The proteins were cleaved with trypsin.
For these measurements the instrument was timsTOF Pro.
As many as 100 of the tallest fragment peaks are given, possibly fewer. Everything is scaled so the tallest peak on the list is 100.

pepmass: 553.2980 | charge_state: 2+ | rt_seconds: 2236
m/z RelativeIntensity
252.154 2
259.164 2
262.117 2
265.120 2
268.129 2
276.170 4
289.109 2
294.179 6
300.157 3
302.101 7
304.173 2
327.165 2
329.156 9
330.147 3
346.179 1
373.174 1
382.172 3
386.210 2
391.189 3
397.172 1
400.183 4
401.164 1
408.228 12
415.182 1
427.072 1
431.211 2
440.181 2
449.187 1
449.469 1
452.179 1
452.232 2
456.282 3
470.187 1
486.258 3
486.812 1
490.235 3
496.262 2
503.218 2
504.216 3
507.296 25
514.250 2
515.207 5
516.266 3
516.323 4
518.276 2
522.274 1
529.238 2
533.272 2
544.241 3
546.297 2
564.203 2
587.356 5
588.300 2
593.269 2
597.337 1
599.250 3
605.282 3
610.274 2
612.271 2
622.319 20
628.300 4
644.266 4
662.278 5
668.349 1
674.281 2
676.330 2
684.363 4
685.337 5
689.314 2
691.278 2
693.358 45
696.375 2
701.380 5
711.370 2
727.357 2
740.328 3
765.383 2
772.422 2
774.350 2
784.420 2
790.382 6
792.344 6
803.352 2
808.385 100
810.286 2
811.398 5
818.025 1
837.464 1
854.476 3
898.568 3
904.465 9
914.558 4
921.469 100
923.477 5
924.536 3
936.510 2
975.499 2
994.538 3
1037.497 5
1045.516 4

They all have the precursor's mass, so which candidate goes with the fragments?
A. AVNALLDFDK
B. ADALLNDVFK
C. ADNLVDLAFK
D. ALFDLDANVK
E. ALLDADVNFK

E: ALLDADVNFK.

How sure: 99%
What each peak is: int NF at 262.117; y2-H2O at 276.170; y2 at 294.179; int LDA at 300.157; int DAD at 302.101; int ADVN at 400.183; y3 at 408.228; int LDAD at 415.182; y8-H2O^2+ at 452.232; y4 at 507.296; y5 at 622.319; y6-NH3 at 676.330; y6 at 693.358; y7-H2O at 790.382; y7 at 808.385; y8 at 921.469